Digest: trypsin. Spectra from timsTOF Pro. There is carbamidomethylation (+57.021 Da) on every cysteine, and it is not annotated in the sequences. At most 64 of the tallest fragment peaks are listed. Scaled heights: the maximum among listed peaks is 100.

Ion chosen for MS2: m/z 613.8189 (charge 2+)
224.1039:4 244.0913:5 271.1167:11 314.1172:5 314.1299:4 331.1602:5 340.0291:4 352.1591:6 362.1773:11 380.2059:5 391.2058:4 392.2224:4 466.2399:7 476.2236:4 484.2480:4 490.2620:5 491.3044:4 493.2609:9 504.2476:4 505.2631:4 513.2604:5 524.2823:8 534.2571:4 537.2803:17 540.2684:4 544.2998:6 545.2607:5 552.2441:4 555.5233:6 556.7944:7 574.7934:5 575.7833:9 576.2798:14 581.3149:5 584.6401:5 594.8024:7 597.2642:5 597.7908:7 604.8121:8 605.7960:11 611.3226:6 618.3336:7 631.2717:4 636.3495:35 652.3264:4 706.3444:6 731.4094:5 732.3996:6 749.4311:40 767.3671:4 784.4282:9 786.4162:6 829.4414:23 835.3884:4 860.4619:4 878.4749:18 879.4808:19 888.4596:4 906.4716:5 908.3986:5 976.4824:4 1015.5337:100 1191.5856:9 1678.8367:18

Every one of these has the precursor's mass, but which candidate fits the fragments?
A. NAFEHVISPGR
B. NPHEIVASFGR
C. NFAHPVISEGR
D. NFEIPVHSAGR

(B)

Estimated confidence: near certain
Assignments:
- 466.2399: y4
- 537.2803: y5
- 636.3495: y6
- 749.4311: y7
- 878.4749: y8
- 1015.5337: y9
- 556.7944: y10++
- 362.1773: y3-NH3
- 618.3336: y6-H2O
- 731.4094: y7-H2O
- 732.3996: y7-NH3
- 860.4619: y8-H2O
- 604.8121: precursor-H2O++
- 879.4808: y8 13C